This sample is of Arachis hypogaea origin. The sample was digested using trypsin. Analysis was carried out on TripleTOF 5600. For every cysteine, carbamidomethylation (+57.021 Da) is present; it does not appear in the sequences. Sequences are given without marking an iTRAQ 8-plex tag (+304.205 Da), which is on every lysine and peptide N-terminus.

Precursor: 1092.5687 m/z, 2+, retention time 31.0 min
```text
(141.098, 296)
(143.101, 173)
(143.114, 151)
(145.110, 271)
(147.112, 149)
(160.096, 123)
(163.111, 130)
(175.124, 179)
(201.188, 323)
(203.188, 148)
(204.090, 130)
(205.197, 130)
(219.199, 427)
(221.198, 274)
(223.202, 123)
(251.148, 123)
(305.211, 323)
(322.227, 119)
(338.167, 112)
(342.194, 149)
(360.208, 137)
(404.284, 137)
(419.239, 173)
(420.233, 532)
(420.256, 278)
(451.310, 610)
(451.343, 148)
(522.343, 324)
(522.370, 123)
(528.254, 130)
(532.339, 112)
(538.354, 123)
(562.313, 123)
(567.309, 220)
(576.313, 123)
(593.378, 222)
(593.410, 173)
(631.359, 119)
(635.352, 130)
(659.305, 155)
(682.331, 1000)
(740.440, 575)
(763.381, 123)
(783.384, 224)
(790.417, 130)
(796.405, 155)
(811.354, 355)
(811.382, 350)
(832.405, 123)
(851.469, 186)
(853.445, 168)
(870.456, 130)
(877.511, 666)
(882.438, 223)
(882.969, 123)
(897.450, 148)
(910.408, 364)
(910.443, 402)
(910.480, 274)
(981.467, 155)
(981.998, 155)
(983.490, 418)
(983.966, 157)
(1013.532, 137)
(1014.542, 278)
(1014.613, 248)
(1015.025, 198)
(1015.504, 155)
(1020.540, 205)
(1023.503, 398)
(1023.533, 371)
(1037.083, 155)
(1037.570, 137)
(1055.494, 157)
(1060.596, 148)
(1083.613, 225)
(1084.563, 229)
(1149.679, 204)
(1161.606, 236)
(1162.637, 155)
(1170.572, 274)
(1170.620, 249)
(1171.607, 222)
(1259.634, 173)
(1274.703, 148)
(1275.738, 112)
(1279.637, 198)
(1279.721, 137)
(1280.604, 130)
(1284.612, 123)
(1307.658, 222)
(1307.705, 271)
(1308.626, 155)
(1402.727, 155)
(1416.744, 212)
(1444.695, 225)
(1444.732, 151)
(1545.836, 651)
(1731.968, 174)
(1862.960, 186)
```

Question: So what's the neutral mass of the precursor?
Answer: The calculation (m/z − 1.00728) × 2 returns 2183.123 Da.

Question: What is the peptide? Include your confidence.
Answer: DFDEVLFHHFAAK - 0.99

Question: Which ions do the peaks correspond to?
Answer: 305.21 (cleaved tag), 420.23 (b1), 451.31 (y1), 567.31 (b2), 682.33 (b3), 783.38 (a4), 796.41 (b10^2+), 811.38 (b4), 877.51 (y5), 882.97 (y12^2+), 910.44 (b5), 1023.53 (b6), 1170.62 (b7), 1307.66 (b8), 1444.73 (b9)

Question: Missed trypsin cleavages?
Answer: No.

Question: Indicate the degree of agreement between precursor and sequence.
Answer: We calculate m/z 1092.5885, so the error is -18.1 ppm.

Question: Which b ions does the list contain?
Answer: b1, b2, b3, b4, b5, b6, b7, b8, b9 and b10.